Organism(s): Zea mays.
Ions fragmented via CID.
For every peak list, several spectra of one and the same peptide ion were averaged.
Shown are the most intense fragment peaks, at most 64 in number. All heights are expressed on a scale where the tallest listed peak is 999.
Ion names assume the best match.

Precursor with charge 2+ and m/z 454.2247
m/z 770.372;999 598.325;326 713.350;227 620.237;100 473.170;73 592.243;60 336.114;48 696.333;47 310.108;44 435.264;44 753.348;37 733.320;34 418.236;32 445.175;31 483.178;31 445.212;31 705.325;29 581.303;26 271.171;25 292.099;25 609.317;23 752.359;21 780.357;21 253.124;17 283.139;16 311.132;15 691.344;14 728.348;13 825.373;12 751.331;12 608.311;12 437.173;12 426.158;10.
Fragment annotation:
770.372 → y6
598.325 → y4
713.350 → y5
620.237 → b5
473.170 → b4
592.243 → a5
336.114 → int. GDY
310.108 → b3
435.264 → y3
753.348 → y6-NH3
733.320 → b6
418.236 → y3-NH3
445.175 → a4
483.178 → int. GDYF
445.212 → p-H2O(2+)
705.325 → a6
581.303 → y4-NH3
271.171 → y2-NH3
292.099 → b3-H2O
752.359 → y6-H2O
283.139 → int. YF-CO
311.132 → int. YF
426.158 → int. DYF
Proposed peptide: HGDYFLR, 99%
Mods: none
Molecular formula: C42H58N12O11
Share of listed intensity explained: 93%
Backbone bonds with an ion: 6 of 6
Order not shown by the fragments: none